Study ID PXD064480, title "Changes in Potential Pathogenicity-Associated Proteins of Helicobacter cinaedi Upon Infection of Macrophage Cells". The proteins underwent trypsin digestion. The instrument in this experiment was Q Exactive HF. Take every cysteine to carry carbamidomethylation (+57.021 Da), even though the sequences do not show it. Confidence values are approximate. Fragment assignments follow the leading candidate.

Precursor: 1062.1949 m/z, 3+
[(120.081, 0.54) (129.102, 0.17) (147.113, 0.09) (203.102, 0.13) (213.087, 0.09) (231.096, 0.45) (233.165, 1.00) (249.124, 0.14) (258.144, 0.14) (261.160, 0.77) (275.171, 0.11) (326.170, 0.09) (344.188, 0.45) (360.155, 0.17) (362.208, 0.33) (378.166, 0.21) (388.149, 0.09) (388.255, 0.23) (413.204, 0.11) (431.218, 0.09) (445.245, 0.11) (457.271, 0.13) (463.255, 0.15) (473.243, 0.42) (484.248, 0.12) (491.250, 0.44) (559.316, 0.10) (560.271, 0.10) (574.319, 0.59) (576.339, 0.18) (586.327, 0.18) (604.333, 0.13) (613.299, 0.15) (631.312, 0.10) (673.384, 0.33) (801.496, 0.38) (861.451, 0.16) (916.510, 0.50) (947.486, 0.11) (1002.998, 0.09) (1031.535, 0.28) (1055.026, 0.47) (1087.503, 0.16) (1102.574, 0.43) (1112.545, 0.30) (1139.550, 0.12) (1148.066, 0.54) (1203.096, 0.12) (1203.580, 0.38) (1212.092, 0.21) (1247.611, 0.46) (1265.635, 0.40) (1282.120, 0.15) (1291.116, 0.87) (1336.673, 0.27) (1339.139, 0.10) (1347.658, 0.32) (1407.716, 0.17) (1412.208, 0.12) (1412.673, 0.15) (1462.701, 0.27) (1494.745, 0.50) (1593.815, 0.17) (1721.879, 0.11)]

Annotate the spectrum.
120.081 → immonium F
129.102 → y1-H2O
147.113 → y1
203.102 → TE-CO internal
213.087 → TE-H2O internal
231.096 → TE internal
233.165 → a2
249.124 → FT internal
258.144 → y2-NH3
261.160 → b2
275.171 → y2
360.155 → FTE-H2O internal
362.208 → b3
378.166 → FTE internal
388.149 → DSQG internal
388.255 → y3
463.255 → a4
473.243 → b4-H2O
491.250 → b4
574.319 → y5
576.339 → a5
586.327 → b5-H2O
604.333 → b5
673.384 → y6
861.451 → y16 2+
916.510 → y8
947.486 → y18 2+
1002.998 → y19-NH3 2+
1031.535 → y9
1055.026 → y20 2+
1102.574 → y10
1112.545 → y21 2+
1139.550 → y22-NH3 2+
1148.066 → y22 2+
1203.096 → y23-H2O 2+
1203.580 → y23-NH3 2+
1212.092 → y23 2+
1247.611 → y24 2+
1265.635 → y11
1282.120 → y25-H2O 2+
1291.116 → y25 2+
1336.673 → y12
1339.139 → y26-NH3 2+
1347.658 → y26 2+
1407.716 → y13
1462.701 → y28 2+
1494.745 → y14
1593.815 → y15

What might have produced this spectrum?
LFTELSAQADSQGDKVSAAYADDKVGELQK
Est. probability: 99%

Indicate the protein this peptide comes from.
Ferritin-like protein (napA, A0AAI8MLH8), residues 106 to 135.

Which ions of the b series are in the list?
b2, b3, b4 and b5.

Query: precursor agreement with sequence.
The theoretical m/z is 1062.1930, which gives an error of +1.8 ppm.